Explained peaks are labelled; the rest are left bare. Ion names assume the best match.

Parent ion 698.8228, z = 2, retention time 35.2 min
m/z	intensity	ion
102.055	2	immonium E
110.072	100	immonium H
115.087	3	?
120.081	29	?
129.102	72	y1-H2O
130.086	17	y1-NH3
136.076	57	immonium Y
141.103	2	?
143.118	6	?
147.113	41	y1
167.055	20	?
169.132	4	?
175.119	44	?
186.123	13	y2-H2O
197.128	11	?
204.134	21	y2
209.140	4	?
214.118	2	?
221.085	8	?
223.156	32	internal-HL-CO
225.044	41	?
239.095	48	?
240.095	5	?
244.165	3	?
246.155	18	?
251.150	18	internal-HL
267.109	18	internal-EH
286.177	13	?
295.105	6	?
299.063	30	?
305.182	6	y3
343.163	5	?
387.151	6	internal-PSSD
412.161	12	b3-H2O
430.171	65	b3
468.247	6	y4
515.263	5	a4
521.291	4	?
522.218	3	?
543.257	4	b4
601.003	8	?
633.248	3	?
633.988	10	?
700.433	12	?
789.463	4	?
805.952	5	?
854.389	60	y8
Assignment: YEHLPSSDYTGK
Probability: 99%
Mods: none
Formula: C62H89N15O22
Precursor error: +0.3 ppm
Explained intensity: 61%
Bond coverage: 6 of 11

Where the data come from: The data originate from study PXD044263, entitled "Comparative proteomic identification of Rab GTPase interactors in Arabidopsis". The sample derives from Arabidopsis thaliana. Experimental condition: strain: Col-0; material: roots; treatment: naphthyl acetic acid; dose: 5 µM; time: 3 days after treatment (17 days growth); medium: 0.3x Murashige and Skoog, 1% sucrose, liquid; extract: anti-GFP co-immunoprecipitation of crosslinked microsomes. Protease used: trypsin. Instrument: Q Exactive.